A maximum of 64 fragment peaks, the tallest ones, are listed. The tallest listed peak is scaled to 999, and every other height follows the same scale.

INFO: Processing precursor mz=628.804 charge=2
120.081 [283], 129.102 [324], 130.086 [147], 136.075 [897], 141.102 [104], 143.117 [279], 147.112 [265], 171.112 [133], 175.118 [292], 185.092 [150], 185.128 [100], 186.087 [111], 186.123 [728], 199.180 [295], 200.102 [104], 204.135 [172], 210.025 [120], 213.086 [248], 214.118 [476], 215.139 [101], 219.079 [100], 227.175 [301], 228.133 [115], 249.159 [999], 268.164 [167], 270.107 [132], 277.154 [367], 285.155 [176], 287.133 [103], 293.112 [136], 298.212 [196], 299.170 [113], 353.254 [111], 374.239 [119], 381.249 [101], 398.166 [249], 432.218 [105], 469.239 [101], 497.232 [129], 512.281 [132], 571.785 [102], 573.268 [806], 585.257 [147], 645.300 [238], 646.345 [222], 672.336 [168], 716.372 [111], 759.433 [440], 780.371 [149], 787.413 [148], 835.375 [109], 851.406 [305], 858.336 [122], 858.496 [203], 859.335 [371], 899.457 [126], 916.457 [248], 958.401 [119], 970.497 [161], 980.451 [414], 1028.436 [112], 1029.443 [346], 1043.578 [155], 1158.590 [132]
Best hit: LYEAM[+15.9949]QMGLGK (tentative, 55%); else LYEAMQM[+15.9949]GLGK (tentative, 45%)
These differ only in where the modification sits.
Observed mass: 1255.593 Da
Annotated peaks, taking the likeliest candidate:
129.102	y1-H2O
130.086	y1-NH3
136.075	Y immonium
147.112	y1
186.123	y2-H2O
204.135	y2
228.133	int GLG
249.159	a2
277.154	b2
374.239	y4
716.372	y7-CH4SO
780.371	y7
787.413	y8-CH4SO
851.406	y8
916.457	y9-CH4SO
980.451	y9

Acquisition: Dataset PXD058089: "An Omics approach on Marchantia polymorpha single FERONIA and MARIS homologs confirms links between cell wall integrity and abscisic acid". The sample was prepared from Marchantia polymorpha. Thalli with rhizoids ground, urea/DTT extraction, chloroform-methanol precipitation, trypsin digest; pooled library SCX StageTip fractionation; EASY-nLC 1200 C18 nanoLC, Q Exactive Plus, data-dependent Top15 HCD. Experimental condition: run type: fraction series; material: thallus with rhizoids; pooled conditions: Tak-1, Tak-2, Mpfer-1, Mpmri-1; extract: strong cation exchange fractionation; fraction: SCX fraction 5. Cleavage enzyme: trypsin. MS instrument: Q Exactive Plus | fragmentation: HCD.